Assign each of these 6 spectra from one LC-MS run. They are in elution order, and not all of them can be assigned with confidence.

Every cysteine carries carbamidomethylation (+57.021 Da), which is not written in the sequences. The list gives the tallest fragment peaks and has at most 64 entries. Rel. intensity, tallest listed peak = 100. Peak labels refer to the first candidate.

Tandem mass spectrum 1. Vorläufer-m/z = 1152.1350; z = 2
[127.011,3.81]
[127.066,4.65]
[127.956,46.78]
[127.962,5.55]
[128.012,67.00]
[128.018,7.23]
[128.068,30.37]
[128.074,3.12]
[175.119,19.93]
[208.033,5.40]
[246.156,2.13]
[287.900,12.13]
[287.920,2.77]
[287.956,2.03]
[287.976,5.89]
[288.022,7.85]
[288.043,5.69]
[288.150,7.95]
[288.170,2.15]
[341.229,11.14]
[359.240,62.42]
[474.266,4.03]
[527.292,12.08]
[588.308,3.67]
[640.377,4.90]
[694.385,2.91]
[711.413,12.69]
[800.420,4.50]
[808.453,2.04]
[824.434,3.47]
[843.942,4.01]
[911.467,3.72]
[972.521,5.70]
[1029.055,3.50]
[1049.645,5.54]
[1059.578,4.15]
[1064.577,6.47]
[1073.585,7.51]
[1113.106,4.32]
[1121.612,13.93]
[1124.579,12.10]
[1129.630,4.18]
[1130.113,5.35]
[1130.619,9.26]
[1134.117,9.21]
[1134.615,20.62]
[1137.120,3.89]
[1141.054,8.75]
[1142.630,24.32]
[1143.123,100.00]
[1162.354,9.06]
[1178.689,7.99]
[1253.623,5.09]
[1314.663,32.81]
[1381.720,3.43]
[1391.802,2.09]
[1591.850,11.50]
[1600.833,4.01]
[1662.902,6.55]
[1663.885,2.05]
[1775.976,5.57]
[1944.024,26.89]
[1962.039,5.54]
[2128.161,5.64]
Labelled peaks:
| m/z | ion |
|---|---|
| 175.12 | y1 |
| 246.16 | y2 |
| 341.23 | b3 |
| 359.24 | y3 |
| 474.27 | y4 |
| 527.29 | b5 |
| 588.31 | y5 |
| 640.38 | b6 |
| 694.39 | b7-NH3 |
| 711.41 | b7 |
| 824.43 | y7 |
| 911.47 | y8 |
| 972.52 | b18++ |
| 1029.06 | b19++ |
| 1049.65 | b10 |
| 1059.58 | y19++ |
| 1064.58 | b20++ |
| 1124.58 | y10 |
| 1142.63 | parent-H2O++ |
| 1143.12 | parent-NH3++ |
| 1178.69 | b11 |
| 1253.62 | y11 |
| 1381.72 | y12 |
| 1391.80 | b13 |
| 1591.85 | y14 |
| 1662.90 | y15 |
| 1775.98 | y16 |
| 1944.02 | b18 |
| 1962.04 | y18 |
| 2128.16 | b20 |
Best candidate: ALRGEIAPLKENVSHVNDLAR picked at isotope +1 (prob. 0.99)
Intensity explained: 51%
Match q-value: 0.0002
Protein match: Dystrophin (DMD, P11532)
Order taken from the database: A1-L2, G4-E5, P8-L9, N12-V13, H15-V16

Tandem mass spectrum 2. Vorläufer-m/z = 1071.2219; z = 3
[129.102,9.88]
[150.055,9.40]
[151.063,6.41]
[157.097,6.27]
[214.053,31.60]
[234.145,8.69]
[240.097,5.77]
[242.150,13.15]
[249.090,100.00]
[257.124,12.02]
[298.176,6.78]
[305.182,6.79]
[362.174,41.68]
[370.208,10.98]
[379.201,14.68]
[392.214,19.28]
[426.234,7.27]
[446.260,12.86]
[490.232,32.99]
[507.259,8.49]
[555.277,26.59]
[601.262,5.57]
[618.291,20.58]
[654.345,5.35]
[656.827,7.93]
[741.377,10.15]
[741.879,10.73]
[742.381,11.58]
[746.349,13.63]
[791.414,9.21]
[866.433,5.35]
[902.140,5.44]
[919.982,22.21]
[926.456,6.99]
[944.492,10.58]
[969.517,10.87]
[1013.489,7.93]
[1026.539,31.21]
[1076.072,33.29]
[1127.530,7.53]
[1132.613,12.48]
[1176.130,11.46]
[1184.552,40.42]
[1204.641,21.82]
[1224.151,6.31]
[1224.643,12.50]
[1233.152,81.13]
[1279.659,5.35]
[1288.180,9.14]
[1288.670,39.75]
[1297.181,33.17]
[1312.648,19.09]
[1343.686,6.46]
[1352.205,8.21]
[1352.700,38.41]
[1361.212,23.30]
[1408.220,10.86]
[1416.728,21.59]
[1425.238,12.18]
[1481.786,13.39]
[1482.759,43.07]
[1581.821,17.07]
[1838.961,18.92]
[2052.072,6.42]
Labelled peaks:
| m/z | ion |
|---|---|
| 129.10 | y1-H2O |
| 157.10 | int. VG |
| 234.15 | y2 |
| 242.15 | int. IQ |
| 249.09 | b2 |
| 257.12 | int. QQ |
| 298.18 | b3-CH4SO |
| 305.18 | y3 |
| 362.17 | b3 |
| 370.21 | int. IQQ |
| 392.21 | y4 |
| 426.23 | b4-CH4SO |
| 490.23 | b4 |
| 555.28 | y5 |
| 601.26 | b5-NH3 |
| 618.29 | b5 |
| 654.35 | y6 |
| 656.83 | y13++ |
| 741.38 | y7 |
| 741.88 | y15++ |
| 742.38 | y15++ isotope |
| 746.35 | b6 |
| 791.41 | y16++ |
| 919.98 | y19++ |
| 926.46 | y9 |
| 969.52 | y20++ |
| 1013.49 | y10 |
| 1026.54 | y21++ |
| 1076.07 | y22++ |
| 1127.53 | y11 |
| 1132.61 | y23++ |
| 1176.13 | y24++ |
| 1184.55 | y12 |
| 1204.64 | y25++ |
| 1224.15 | y26-H2O++ |
| 1224.64 | y26-NH3++ |
| 1233.15 | y26++ |
| 1288.18 | y27-H2O++ |
| 1288.67 | y27-NH3++ |
| 1297.18 | y27++ |
| 1312.65 | y13 |
| 1352.21 | y28-H2O++ |
| 1352.70 | y28-NH3++ |
| 1361.21 | y28++ |
| 1416.73 | y29-NH3++ |
| 1425.24 | y29++ |
| 1481.79 | y30++ |
| 1482.76 | y15 |
| 1581.82 | y16 |
| 1838.96 | y19 |
| 2052.07 | y21 |
Best candidate: TM(ox)IQQQGGSIVNVGSIVGLKGNSGQSVYSASK picked at isotope +1 (prob. 0.99)
Intensity explained: 88%
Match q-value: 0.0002
Protein match: 3-oxoacyl-[acyl-carrier-protein] reductase (CBR4, Q8N4T8)
Order taken from the database: T1-M2, G14-I16, G18-L19, G24-Q25, S31-K32

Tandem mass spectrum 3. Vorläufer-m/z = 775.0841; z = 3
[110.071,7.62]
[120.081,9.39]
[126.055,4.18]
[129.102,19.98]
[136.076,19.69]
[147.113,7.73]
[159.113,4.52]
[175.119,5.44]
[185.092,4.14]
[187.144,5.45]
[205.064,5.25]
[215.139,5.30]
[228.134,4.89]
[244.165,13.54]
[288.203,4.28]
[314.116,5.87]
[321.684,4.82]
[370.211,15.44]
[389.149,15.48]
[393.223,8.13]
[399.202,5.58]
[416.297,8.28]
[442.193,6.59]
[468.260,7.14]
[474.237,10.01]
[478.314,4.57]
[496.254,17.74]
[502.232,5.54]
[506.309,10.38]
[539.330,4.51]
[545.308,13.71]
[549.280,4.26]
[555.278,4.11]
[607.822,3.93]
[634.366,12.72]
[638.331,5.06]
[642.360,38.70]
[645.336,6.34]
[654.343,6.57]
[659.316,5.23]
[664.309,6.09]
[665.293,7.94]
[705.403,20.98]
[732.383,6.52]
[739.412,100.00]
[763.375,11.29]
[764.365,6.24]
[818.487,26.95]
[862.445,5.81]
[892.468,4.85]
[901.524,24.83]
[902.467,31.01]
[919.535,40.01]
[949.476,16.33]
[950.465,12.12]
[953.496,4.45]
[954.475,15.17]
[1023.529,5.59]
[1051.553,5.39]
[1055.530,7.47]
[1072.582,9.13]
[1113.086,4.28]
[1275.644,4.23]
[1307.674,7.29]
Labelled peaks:
| m/z | ion |
|---|---|
| 110.07 | imm H |
| 120.08 | imm F |
| 129.10 | y1-H2O |
| 136.08 | imm Y |
| 147.11 | y1 |
| 185.09 | int. PS |
| 187.14 | int. LT-CO |
| 205.06 | int. M(ox)G |
| 215.14 | int. LT |
| 244.17 | y2 |
| 321.68 | y6++ |
| 370.21 | y7++ |
| 389.15 | int. PSM(ox)G |
| 393.22 | b4 |
| 399.20 | int. PPGF |
| 478.31 | a5 |
| 496.25 | int. PPPGF |
| 502.23 | int. PSM(ox)GL |
| 506.31 | b5 |
| 545.31 | y5 |
| 634.37 | b6 |
| 642.36 | y6 |
| 645.34 | b13-H2O++ |
| 654.34 | b13++ |
| 665.29 | int. PSM(ox)GLY |
| 705.40 | b7 |
| 739.41 | y7 |
| 818.49 | b8 |
| 901.52 | b9-H2O |
| 919.54 | b9 |
| 1072.58 | y10 |
| 1307.67 | b13 |
Best candidate: ALAHLQALTPSM(ox)GLYPPPGFPK picked at isotope +1 (prob. 0.95)
Intensity explained: 68%
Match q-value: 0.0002
Protein match: Transmembrane protein 143 (TMEM143, Q96AN5)
Order taken from the database: A1-H4, P10-M12, L14-Y15, P18-F20

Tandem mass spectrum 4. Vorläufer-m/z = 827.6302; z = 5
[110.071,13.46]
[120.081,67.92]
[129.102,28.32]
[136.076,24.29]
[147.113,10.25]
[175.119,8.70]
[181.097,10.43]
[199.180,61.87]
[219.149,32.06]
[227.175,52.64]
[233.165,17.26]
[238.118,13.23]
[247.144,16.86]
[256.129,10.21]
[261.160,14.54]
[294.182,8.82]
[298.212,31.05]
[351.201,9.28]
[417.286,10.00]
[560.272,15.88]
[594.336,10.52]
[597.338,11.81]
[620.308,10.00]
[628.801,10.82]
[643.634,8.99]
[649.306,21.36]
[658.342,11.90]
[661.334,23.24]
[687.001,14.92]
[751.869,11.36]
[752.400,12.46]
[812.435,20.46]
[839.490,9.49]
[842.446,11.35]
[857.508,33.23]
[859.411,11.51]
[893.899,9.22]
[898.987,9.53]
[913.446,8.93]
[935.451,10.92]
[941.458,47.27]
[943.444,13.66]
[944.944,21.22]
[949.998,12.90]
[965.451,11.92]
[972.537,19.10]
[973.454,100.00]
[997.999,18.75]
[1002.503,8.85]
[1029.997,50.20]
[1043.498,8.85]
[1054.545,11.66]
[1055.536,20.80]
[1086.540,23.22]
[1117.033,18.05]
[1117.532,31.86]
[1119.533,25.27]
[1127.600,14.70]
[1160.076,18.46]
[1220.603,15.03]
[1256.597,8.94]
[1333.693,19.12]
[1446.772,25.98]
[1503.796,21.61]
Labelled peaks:
| m/z | ion |
|---|---|
| 110.07 | imm H |
| 120.08 | imm F |
| 136.08 | imm Y |
| 175.12 | y1 |
| 199.18 | a2 |
| 219.15 | int. FV-CO |
| 227.18 | b2 |
| 233.17 | int. LF-CO |
| 238.12 | int. GPT-H2O |
| 247.14 | int. FV |
| 256.13 | int. GPT |
| 261.16 | int. LF |
| 298.21 | b3 |
| 560.27 | y9++ |
| 597.34 | y5-CH4SO |
| 628.80 | y10++ |
| 649.31 | y17+++ |
| 658.34 | b11-H2O++ |
| 661.33 | y5 |
| 687.00 | y18+++ |
| 751.87 | y12++ |
| 752.40 | b13++ |
| 842.45 | b15-H2O++ |
| 859.41 | y14++ |
| 898.99 | b16-H2O++ |
| 935.45 | y7 |
| 941.46 | y17-CH4SO++ |
| 944.94 | y16++ |
| 973.45 | y17++ |
| 998.00 | y18-CH4SO++ |
| 1030.00 | y18++ |
| 1054.55 | y19-CH4SO++ |
| 1055.54 | y9-CH4SO |
| 1086.54 | y19++ |
| 1119.53 | y9 |
| 1160.08 | y20++ |
| 1256.60 | y10 |
| 1333.69 | b11 |
| 1446.77 | b12 |
| 1503.80 | b13 |
Best candidate: ILAFPQRQESYLGPTLFLLGGNSQFVHPSHHPEIM(ox)R picked at isotope +1 (prob. 0.85); none of these (prob. 0.15)
Intensity explained: 74%
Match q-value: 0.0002
Protein match: sn-1-specific diacylglycerol lipase ABHD11 (ABHD11, Q8NFV4)
Order taken from the database: F4-Y11, P14-L16, G21-N22, S23-Q24, F25-V26, P28-S29, P32-M35

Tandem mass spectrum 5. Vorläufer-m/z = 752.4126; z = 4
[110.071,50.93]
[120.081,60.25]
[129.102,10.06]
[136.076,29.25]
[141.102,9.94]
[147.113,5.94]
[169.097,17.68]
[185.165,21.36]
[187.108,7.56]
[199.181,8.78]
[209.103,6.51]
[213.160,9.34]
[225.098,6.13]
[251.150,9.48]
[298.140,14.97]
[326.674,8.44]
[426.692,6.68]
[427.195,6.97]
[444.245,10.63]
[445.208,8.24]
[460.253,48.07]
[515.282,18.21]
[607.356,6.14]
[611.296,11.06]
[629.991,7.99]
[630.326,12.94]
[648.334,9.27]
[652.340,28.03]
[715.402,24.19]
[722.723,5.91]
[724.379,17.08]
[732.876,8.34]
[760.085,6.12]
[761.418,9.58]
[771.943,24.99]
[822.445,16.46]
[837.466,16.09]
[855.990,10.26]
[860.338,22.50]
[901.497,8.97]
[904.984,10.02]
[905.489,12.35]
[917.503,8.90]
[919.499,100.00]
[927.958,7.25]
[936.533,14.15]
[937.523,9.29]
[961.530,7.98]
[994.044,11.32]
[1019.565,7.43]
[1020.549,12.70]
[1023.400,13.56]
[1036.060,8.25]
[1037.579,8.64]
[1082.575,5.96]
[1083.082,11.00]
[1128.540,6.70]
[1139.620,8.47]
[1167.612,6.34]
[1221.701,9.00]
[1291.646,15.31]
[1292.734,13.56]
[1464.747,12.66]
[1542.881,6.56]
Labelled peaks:
| m/z | ion |
|---|---|
| 110.07 | imm H |
| 120.08 | imm F |
| 129.10 | y1-H2O |
| 141.10 | int. PA-CO |
| 147.11 | y1 |
| 169.10 | int. PA |
| 185.17 | int. LV-CO |
| 199.18 | a2 |
| 209.10 | int. AH |
| 213.16 | int. LV |
| 225.10 | int. SH |
| 251.15 | int. HL |
| 298.14 | int. PAE |
| 326.67 | y6++ |
| 444.25 | y4 |
| 445.21 | int. PAEF |
| 460.25 | y9++ |
| 515.28 | y5 |
| 611.30 | b5 |
| 652.34 | y6 |
| 715.40 | b13++ |
| 724.38 | b6 |
| 732.88 | y14++ |
| 771.94 | b14++ |
| 822.45 | y8 |
| 837.47 | b7 |
| 855.99 | b16++ |
| 919.50 | y9 |
| 936.53 | b8 |
| 994.04 | b18++ |
| 1019.57 | b9-H2O |
| 1020.55 | y10 |
| 1036.06 | y20++ |
| 1037.58 | b9 |
| 1167.61 | y11 |
| 1221.70 | b11 |
| 1292.73 | b12 |
| 1464.75 | y14 |
| 1542.88 | b14 |
Best candidate: LLSHCLLVTLAAHLPAEFTPAVHASLD(-h2o)K (prob. 0.80); LLSHCLLVTLAAHLPAEFTPAVHAS(-h2o)LDK (prob. 0.05)
Positional isomers that this scan does not fully resolve.
Protein match: Hemoglobin subunit alpha (HBA1, P69905)

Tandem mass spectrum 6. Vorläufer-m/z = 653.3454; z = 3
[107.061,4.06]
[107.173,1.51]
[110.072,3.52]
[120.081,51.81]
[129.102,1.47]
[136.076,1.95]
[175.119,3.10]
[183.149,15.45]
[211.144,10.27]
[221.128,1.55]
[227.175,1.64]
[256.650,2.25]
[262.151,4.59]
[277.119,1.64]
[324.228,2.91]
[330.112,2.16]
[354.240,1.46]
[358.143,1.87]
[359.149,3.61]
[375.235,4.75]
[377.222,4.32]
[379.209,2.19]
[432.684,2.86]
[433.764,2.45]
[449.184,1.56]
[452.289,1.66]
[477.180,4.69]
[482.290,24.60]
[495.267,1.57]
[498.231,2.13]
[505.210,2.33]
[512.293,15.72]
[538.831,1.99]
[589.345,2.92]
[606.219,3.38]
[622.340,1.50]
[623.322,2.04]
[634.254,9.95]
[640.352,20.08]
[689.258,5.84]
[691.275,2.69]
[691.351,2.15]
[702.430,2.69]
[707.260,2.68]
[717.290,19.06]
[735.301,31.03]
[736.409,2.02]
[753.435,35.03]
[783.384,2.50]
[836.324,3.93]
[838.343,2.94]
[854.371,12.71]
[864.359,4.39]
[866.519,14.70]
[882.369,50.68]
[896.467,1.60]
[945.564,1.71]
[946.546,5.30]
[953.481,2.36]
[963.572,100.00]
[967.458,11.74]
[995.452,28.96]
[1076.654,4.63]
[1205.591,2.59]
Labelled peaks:
| m/z | ion |
|---|---|
| 110.07 | imm H |
| 120.08 | imm F |
| 175.12 | y1 |
| 183.15 | int. LP-CO |
| 211.14 | int. LP |
| 227.18 | int. IL |
| 256.65 | y4++ |
| 262.15 | y2 |
| 277.12 | int. FE |
| 324.23 | int. LPI |
| 358.14 | b3 |
| 375.24 | y3 |
| 377.22 | y6++ |
| 379.21 | int. LQH |
| 433.76 | y7++ |
| 452.29 | int. PILQ |
| 482.29 | y8++ |
| 495.27 | y4-NH3 |
| 505.21 | b4 |
| 512.29 | y4 |
| 538.83 | y9++ |
| 589.35 | int. PILQH |
| 622.34 | y5-H2O |
| 623.32 | y5-NH3 |
| 634.25 | b5 |
| 640.35 | y5 |
| 702.43 | int. PILQHI |
| 717.29 | b6-H2O |
| 735.30 | b6 |
| 736.41 | y6-NH3 |
| 753.44 | y6 |
| 854.37 | a7 |
| 864.36 | b7-H2O |
| 866.52 | y7 |
| 882.37 | b7 |
| 945.56 | y8-H2O |
| 946.55 | y8-NH3 |
| 963.57 | y8 |
| 967.46 | a8 |
| 995.45 | b8 |
| 1076.65 | y9 |
| 1205.59 | b10 |
Best candidate: M(ox)LD(-h2o)FETFLPILQHISR (prob. 0.80); none of these (prob. 0.20)

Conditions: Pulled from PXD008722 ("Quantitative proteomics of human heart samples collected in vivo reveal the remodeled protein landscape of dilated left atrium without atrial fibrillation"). Sample from Homo sapiens. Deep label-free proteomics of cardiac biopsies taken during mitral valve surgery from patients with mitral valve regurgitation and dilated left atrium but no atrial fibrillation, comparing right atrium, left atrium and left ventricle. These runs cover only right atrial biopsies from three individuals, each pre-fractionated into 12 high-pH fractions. Experimental condition: material: right atrium biopsy; clinical group: mitral valve regurgitation; fraction: 6. The protease used was trypsin. Fragmentation by HCD; spectra measured on Q Exactive.